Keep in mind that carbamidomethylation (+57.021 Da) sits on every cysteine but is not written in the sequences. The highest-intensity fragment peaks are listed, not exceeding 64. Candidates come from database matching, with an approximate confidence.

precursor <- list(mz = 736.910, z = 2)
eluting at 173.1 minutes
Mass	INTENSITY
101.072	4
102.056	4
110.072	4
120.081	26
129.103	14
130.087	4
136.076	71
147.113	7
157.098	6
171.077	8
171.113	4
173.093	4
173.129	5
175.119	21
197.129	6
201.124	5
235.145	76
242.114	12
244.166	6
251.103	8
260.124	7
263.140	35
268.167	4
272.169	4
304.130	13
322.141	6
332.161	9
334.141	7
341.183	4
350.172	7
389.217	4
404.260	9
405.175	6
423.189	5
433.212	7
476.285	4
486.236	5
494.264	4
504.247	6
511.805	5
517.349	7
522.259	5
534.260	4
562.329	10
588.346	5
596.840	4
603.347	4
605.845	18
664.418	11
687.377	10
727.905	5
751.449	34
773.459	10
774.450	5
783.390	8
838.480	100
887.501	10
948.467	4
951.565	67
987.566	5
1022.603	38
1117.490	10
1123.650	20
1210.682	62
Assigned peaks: [(175.119, "y1 +R"), (404.260, "y3 +TK"), (517.349, "y4 +L"), (664.418, "y5 +F"), (751.449, "y6 +S"), (838.480, "y7 +S"), (951.565, "y8 +L"), (476.285, "y8^2"), (1022.603, "y9 +A"), (511.805, "y9^2"), (1123.650, "y10 +T"), (562.329, "y10^2"), (1210.682, "y11 +S"), (605.845, "y11^2"), (687.377, "y12^2 +Y"), (263.140, "b2 +VY"), (350.172, "b3 +S"), (522.259, "b5 +TA"), (596.840, "y11-18^2"), (332.161, "b3-18"), (433.212, "b4-18"), (504.247, "b5-18"), (235.145, "a2"), (494.264, "a5"), (727.905, "precursor-18^2"), (173.093, "int TA"), (173.129, "int LS-28"), (201.124, "int LS"), (242.114, "int STA-18"), (251.103, "int YS"), (260.124, "int STA"), (304.130, "int SSF-18"), (322.141, "int SSF"), (423.189, "int YSTA"), (120.081, "Imm-F"), (136.076, "Imm-Y")]
Assignment: VYSTALSSFLTKR (confidence 0.99)
Modified residues: none
Elemental formula: C67H109N17O20
Share of listed intensity explained: 82%
Observed mass: 1471.805 Da
Order not fixed by the main ion series: T11-K12

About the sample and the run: Source organism: Homo sapiens. Conditions of this sample: material: cell line; strain: PEO1. Digestion enzyme: trypsin. For these spectra the fragmentation method was HCD.